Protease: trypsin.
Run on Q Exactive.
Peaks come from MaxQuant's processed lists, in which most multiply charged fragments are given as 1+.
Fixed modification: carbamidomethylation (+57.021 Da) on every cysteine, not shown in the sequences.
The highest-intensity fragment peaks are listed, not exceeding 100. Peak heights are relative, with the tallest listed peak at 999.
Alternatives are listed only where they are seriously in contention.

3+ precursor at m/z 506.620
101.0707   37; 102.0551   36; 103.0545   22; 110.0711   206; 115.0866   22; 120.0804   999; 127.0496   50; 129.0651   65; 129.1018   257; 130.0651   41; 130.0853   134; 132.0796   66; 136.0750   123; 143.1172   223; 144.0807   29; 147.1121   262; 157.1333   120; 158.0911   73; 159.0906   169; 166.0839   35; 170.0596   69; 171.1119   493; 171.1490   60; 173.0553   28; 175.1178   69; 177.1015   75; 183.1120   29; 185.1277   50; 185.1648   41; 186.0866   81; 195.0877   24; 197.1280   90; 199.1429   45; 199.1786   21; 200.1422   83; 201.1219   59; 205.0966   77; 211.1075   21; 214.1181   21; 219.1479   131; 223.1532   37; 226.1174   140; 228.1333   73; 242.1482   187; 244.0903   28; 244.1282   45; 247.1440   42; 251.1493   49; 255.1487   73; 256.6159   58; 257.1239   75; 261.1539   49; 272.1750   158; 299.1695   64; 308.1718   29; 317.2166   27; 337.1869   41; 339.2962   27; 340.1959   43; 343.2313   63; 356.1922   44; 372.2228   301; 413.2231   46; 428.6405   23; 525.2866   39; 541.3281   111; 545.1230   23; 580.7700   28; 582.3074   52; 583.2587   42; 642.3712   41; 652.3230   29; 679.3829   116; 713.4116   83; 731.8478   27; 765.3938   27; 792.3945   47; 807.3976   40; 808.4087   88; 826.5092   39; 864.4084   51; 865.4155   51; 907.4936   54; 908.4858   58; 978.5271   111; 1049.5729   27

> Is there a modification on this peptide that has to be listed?
No reportable modification.

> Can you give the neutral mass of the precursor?
First m/z − 1.00728, then × 3: 1516.838 Da.

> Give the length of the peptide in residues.
The peptide is 15 residues long.

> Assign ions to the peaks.
147.1121 = y1 +K, 372.2228 = y3 +PQ, 679.3829 = y6 +HGL, 340.1959 = y6^2, 907.4936 = y8 +VE, 978.5271 = y9 +A, 1049.5729 = y10 +A, 525.2866 = y10^2, 582.3074 = y11^2 +N, 171.1119 = b2 +LG, 242.1482 = b3 +A, 129.1018 = y1-H2O, 130.0853 = y1-NH3, 143.1172 = a2, 257.1239 = internal NAA, 299.1695 = internal ALN, 308.1718 = internal HGL, 356.1922 = internal GALN, 101.0707 = Q immonium, 102.0551 = E immonium, 110.0711 = H immonium

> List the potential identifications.
LGALNAAVEHGLPQK
ID confidence: almost certain, 99%

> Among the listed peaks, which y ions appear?
y1, y3, y6, y8, y9, y10 and y11.

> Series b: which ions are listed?
b2 and b3.